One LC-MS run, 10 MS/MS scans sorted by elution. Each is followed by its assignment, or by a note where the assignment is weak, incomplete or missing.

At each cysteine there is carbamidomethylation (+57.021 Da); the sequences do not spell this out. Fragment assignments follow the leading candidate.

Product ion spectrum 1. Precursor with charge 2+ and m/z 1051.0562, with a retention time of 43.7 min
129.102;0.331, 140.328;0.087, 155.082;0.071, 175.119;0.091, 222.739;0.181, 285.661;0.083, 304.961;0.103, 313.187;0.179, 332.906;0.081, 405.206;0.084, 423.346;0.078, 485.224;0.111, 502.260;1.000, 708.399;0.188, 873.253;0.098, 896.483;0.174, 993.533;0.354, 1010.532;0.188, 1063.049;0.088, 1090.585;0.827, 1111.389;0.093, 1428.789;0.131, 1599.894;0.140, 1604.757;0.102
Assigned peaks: 405.206 -> y4, 502.260 -> y5 +P, 896.483 -> y9, 993.533 -> y10 +P, 1090.585 -> y11 +P, 1428.789 -> y14 +PQL, 1010.532 -> b10, 129.102 -> y1-H2O, 155.082 -> internal-GP, 313.187 -> internal-PSK
First choice: SSQGPSKPQLPPPPSIPSGNK isolated at M+1, probability 0.90
Elemental formula: C92H150N26O30
Stretches of unproven order: S1-K7, P8-L10, P13-I16, S18-K21

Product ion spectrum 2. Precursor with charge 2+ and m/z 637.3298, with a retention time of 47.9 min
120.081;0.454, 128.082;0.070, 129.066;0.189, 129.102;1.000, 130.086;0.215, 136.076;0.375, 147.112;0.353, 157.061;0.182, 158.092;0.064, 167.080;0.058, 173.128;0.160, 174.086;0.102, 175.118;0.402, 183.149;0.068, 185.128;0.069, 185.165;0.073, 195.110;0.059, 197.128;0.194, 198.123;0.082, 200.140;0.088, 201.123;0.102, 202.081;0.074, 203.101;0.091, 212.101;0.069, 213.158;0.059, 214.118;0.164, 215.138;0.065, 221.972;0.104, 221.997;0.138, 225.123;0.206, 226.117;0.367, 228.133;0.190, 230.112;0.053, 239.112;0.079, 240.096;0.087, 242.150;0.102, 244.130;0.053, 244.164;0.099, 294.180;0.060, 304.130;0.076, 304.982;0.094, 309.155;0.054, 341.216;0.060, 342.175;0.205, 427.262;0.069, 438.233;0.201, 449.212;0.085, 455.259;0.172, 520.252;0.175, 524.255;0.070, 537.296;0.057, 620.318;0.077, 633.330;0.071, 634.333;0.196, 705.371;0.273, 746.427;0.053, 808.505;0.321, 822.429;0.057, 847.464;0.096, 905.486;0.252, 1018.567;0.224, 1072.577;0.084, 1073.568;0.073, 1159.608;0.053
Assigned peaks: 147.112 -> y1 +K, 449.212 -> y4 +GMN, 520.252 -> y5 +A, 633.330 -> y6 +L, 746.427 -> y7 +L, 847.464 -> y8 +T, 1072.577 -> y10 +PQ, 1159.608 -> y11 +S, 202.081 -> b2 +NS, 129.102 -> y1-H2O, 130.086 -> y1-NH3, 244.130 -> y2-NH3, 174.086 -> a2
First choice: NSPQTLLAGMNK, probability 0.90
Elemental formula: C53H92N16O18S
Stretches of unproven order: P3-Q4, G9-N11

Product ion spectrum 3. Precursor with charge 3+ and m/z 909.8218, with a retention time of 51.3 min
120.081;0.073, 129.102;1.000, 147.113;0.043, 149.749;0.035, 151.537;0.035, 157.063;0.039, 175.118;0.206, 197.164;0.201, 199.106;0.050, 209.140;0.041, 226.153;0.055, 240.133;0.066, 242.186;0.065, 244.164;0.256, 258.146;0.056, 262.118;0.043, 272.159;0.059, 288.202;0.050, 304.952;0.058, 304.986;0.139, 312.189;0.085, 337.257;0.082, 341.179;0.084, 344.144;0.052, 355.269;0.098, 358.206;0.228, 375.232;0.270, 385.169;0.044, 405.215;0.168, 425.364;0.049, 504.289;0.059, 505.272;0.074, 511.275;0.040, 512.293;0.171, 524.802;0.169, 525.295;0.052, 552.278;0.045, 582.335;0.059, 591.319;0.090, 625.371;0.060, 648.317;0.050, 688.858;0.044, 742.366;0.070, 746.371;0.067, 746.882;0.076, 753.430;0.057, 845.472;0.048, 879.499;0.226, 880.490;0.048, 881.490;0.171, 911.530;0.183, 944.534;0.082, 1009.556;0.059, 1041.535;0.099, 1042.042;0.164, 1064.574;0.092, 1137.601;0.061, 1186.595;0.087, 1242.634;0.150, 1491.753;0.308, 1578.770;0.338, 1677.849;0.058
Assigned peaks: 175.118 -> y1 +R, 288.202 -> y2 +L, 375.232 -> y3 +S, 512.293 -> y4 +H, 625.371 -> y5 +L, 753.430 -> y6 +Q, 881.490 -> y7 +Q, 1009.556 -> y8 +Q, 505.272 -> y8(2+), 1137.601 -> y9 +Q, 1491.753 -> y12 +PEQ, 746.371 -> y12(2+), 1578.770 -> y13 +S, 1677.849 -> y14 +V, 1041.535 -> y18(2+), 1242.634 -> y22(2+), 242.186 -> b2 +KL, 355.269 -> b3 +I, 911.530 -> b9, 524.802 -> b10(2+) +H, 358.206 -> y3-NH3, 688.858 -> y11-H2O(2+), 337.257 -> b3-H2O, 1042.042 -> b19-H2O(2+), 272.159 -> internal-IGT, 504.289 -> internal-PGIHV, 591.319 -> internal-PGIHVS
First choice: KLIGTMPGIHVSPEQQQQQLHSLR isolated at M+2, probability 0.99
Elemental formula: C118H197N37O35S
Stretches of unproven order: K1-L2, G4-M6, P7-I9, P13-Q15

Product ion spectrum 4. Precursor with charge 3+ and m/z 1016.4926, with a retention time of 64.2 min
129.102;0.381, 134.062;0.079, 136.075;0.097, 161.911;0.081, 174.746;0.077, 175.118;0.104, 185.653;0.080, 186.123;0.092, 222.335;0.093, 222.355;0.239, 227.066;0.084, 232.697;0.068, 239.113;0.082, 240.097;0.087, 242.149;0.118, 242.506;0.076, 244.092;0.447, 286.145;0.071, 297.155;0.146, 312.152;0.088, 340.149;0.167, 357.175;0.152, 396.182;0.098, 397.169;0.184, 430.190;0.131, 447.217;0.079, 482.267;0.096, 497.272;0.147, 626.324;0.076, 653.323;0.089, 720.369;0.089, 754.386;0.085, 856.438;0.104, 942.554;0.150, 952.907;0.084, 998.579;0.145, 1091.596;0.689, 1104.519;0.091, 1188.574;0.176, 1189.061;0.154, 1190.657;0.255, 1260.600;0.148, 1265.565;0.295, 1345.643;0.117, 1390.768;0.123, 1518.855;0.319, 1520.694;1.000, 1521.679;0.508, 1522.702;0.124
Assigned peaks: 175.118 -> y1 +R, 1265.565 -> y11, 1520.694 -> y14 +PGT, 1104.519 -> y21(2+), 1188.574 -> y23(2+) +PA, 1260.600 -> y25(2+) +GS, 1345.643 -> y27(2+) +GL, 244.092 -> b2 +QD, 357.175 -> b3 +L, 227.066 -> b2-NH3, 340.149 -> b3-NH3, 396.182 -> b4-H2O, 397.169 -> b4-NH3, 653.323 -> b7-H2O, 297.155 -> internal-PAQ, 497.272 -> internal-PAQLS, 136.075 -> immonium Y
First choice: QDLGLGSPAQLSSSGKPGTPYYSFSATSSR isolated at M+1, probability 0.90
Elemental formula: C132H204N36O47
Stretches of unproven order: Q1-D2, G4-L5, G6-S7, P8-A9, Q10-K16, P17-T19, P20-S29

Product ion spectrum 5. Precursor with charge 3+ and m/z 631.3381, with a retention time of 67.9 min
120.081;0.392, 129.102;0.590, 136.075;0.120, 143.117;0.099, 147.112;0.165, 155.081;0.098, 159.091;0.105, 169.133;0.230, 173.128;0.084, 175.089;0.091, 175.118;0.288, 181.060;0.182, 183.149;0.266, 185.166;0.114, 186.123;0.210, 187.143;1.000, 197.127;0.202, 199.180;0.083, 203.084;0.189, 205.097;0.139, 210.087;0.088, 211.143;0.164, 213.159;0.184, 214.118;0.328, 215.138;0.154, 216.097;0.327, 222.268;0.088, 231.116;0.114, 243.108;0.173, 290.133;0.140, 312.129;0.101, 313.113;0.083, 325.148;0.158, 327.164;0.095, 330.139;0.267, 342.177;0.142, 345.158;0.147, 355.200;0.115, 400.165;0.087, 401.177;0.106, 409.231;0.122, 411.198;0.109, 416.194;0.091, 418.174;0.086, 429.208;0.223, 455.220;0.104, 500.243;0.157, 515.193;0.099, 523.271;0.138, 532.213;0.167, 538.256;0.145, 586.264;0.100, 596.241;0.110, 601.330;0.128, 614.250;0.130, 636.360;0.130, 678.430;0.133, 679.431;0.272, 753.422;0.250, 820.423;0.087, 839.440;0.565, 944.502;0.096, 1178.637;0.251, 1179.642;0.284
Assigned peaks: 175.118 -> y1 +R, 409.231 -> y3 +PH, 523.271 -> y4 +N, 636.360 -> y5 +L, 753.422 -> y13(2+), 839.440 -> y15(2+) +GN[+0.9840], 215.138 -> b2 +TL, 1178.637 -> y10-NH3, 197.127 -> b2-H2O, 187.143 -> a2, 120.081 -> immonium F, 1179.642 -> y10-NH3 isotope
First choice: TLGN[+0.9840]GRPFAVELLNPHR, probability 0.70

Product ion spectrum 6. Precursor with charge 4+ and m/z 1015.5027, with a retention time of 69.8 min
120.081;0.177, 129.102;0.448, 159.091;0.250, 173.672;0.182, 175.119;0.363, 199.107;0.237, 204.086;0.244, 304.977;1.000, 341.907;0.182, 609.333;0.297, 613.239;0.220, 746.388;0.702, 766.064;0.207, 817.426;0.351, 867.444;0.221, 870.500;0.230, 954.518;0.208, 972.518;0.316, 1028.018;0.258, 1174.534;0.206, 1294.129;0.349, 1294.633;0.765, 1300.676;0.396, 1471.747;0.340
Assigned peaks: 175.119 -> y1 +R, 609.333 -> y5, 746.388 -> y6 +H, 817.426 -> y7 +A, 1300.676 -> y11, 1294.129 -> y22(2+), 870.500 -> b8, 120.081 -> b2-H2O(2+), 159.091 -> immonium W, 1294.633 -> y22(2+) isotope
First choice: KQSVNISLSGCQPAPEGYSPTLQWQQQQVAHFSTVR isolated at M+2, probability 0.55

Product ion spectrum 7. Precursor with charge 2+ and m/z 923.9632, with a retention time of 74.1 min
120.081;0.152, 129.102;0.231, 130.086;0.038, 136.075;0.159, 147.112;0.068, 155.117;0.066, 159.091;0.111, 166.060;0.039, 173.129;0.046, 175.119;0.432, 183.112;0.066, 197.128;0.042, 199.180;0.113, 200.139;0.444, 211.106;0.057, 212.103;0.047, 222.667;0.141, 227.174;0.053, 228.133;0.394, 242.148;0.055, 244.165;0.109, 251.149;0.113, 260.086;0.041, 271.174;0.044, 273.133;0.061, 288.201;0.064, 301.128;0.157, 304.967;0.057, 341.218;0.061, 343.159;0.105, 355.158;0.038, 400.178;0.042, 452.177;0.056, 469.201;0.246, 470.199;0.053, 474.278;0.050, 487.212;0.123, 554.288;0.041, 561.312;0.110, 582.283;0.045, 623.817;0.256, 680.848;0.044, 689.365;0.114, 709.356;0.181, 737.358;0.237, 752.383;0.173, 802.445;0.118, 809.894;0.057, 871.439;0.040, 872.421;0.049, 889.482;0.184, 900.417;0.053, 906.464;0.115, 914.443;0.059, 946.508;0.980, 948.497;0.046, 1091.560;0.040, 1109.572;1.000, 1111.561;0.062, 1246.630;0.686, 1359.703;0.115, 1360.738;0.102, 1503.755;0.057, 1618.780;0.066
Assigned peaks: 175.119 -> y1 +R, 288.201 -> y2 +L, 474.278 -> y3 +W, 561.312 -> y4 +S, 689.365 -> y5 +Q, 802.445 -> y6 +L, 889.482 -> y7 +S, 946.508 -> y8 +G, 1109.572 -> y9 +Y, 1246.630 -> y10 +H, 623.817 -> y10(2+), 1359.703 -> y11 +I, 1503.755 -> y13 +GS, 752.383 -> y13(2+), 1618.780 -> y14 +D, 809.894 -> y14(2+), 228.133 -> b2 +NL, 343.159 -> b3 +D, 400.178 -> b4 +G, 487.212 -> b5 +S, 737.358 -> b7 +IH, 900.417 -> b8 +Y, 271.174 -> y2-NH3, 1091.560 -> y9-H2O, 211.106 -> b2-NH3, 469.201 -> b5-H2O, 582.283 -> b6-H2O, 200.139 -> a2, 709.356 -> a7, 872.421 -> a8, 914.443 -> precursor-H2O(2+), 242.148 -> internal-LQ, 251.149 -> internal-IH, 260.086 -> internal-DGS, 273.133 -> internal-HY-CO, 301.128 -> internal-HY, 136.075 -> immonium Y, 159.091 -> immonium W
First choice: NLDGSIHYGSLQSWLR isolated at M+1, probability 0.99
Elemental formula: C82H124N24O25
Stretches of unproven order: N1-L2

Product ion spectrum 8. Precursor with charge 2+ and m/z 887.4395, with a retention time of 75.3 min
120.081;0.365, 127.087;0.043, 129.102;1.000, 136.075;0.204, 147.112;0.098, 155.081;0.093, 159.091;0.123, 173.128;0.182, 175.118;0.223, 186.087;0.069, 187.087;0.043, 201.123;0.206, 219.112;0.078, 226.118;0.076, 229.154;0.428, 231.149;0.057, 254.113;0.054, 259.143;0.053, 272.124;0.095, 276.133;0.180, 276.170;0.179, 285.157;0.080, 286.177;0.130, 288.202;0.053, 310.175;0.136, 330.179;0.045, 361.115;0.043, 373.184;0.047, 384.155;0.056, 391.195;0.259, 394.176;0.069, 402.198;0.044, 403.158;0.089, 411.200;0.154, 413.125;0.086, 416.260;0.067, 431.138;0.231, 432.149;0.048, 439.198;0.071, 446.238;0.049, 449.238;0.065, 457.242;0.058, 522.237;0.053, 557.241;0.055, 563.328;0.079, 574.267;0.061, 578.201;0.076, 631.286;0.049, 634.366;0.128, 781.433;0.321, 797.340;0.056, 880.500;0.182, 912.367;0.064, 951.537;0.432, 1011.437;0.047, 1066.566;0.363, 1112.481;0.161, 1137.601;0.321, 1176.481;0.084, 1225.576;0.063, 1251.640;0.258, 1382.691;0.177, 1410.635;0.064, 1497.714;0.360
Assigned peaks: 175.118 -> y1 +R, 288.202 -> y2 +L, 416.260 -> y3 +Q, 563.328 -> y4 +F, 634.366 -> y5 +A, 781.433 -> y6 +F, 880.500 -> y7 +V, 951.537 -> y8 +A, 1066.566 -> y9 +D, 1137.601 -> y10 +A, 1251.640 -> y11 +N, 1382.691 -> y12 +M, 1497.714 -> y13 +D, 276.170 -> b2 +FK, 391.195 -> b3 +D, 522.237 -> b4 +M, 259.143 -> b2-NH3, 373.184 -> b3-H2O, 403.158 -> b7-NH3(2+), 186.087 -> internal-NA, 219.112 -> internal-FA, 276.133 -> internal-FQ, 361.115 -> internal-DMN, 120.081 -> immonium F
First choice: FKDMNADAVFAFQLR isolated at M+1, probability 0.99
Elemental formula: C81H121N21O22S
Stretches of unproven order: F1-K2

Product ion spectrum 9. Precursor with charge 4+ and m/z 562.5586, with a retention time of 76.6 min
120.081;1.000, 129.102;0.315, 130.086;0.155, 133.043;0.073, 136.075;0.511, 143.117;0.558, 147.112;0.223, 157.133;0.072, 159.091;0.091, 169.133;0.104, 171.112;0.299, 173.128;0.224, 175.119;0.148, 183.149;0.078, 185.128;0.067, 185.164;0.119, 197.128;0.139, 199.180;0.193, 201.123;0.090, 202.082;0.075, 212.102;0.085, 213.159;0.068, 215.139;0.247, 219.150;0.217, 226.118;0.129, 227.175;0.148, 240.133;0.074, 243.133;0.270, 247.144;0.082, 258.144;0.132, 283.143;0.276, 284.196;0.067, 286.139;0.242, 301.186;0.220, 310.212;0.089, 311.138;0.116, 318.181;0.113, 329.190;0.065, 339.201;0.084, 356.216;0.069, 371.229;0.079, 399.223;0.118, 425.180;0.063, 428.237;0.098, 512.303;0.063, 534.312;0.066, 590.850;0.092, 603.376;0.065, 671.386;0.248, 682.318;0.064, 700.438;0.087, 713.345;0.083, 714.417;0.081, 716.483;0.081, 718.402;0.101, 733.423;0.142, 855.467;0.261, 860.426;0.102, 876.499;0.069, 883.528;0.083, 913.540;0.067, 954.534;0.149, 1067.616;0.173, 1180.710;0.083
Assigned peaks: 147.112 -> y1 +K, 603.376 -> y5, 718.402 -> y6 +D, 855.467 -> y7 +H, 428.237 -> y7(2+), 954.534 -> y8 +V, 1067.616 -> y9 +L, 534.312 -> y9(2+), 1180.710 -> y10 +I, 590.850 -> y10(2+), 733.423 -> y13(2+) +N[+0.9840]GI, 171.112 -> b2 +AV, 318.181 -> b3 +F, 682.318 -> b6 +YNS, 129.102 -> y1-H2O, 130.086 -> y1-NH3, 143.117 -> a2, 185.164 -> internal-LV-CO, 197.128 -> internal-LT-H2O, 199.180 -> internal-II-CO, 202.082 -> internal-NS, 213.159 -> internal-LV, 215.139 -> internal-LT, 219.150 -> internal-VF-CO, 227.175 -> internal-II, 247.144 -> internal-VF, 283.143 -> internal-FY-CO, 284.196 -> internal-GII, 286.139 -> internal-N[+0.9840]GI, 311.138 -> internal-FY, 399.223 -> internal-N[+0.9840]GII, 425.180 -> internal-FYN, 120.081 -> immonium F, 136.075 -> immonium Y
First choice: AVFYNSVN[+0.9840]GIILVHDLTNKK isolated at M+1, probability 0.90
Elemental formula: C103H164N26O30
Stretches of unproven order: A1-V2, Y4-S6, N8-I10, L16-K19

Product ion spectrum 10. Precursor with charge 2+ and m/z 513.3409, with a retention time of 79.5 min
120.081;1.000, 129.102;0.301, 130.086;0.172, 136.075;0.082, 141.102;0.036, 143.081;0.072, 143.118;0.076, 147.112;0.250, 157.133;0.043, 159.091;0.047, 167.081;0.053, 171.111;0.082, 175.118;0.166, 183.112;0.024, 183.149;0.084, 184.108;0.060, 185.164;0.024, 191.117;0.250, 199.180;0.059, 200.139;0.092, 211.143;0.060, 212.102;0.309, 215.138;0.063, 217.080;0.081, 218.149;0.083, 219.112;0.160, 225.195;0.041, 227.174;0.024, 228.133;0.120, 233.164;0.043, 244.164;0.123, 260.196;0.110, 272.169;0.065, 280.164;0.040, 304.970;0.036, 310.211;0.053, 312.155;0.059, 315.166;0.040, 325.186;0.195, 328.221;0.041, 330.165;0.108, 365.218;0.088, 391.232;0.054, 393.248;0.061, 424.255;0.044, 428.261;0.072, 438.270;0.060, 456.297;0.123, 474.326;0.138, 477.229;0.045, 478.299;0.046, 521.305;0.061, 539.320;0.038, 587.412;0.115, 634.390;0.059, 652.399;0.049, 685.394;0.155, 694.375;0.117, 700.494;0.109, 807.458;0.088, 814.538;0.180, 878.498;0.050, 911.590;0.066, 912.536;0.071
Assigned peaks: 147.112 -> y1 +K, 260.196 -> y2 +L, 474.326 -> y4 +TL, 587.412 -> y5 +I, 700.494 -> y6 +I, 814.538 -> y7 +N, 911.590 -> y8 +P, 456.297 -> y8(2+), 211.143 -> b2 +IP, 325.186 -> b3 +N, 438.270 -> b4 +I, 652.399 -> b6 +IT, 129.102 -> y1-H2O, 130.086 -> y1-NH3, 634.390 -> b6-H2O, 183.149 -> a2, 310.211 -> internal-IIT-H2O, 328.221 -> internal-IIT, 539.320 -> internal-PNIIT
First choice: IPNIITLLK isolated at M+1, probability 0.99
Elemental formula: C49H89N11O12
Stretches of unproven order: none

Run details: The sample analysed here came from Mus musculus. Conditions of this sample: material: male germ cells; fraction: fraction 5. Protease used: trypsin. Instrument = Q Exactive HF; fragmentation = HCD.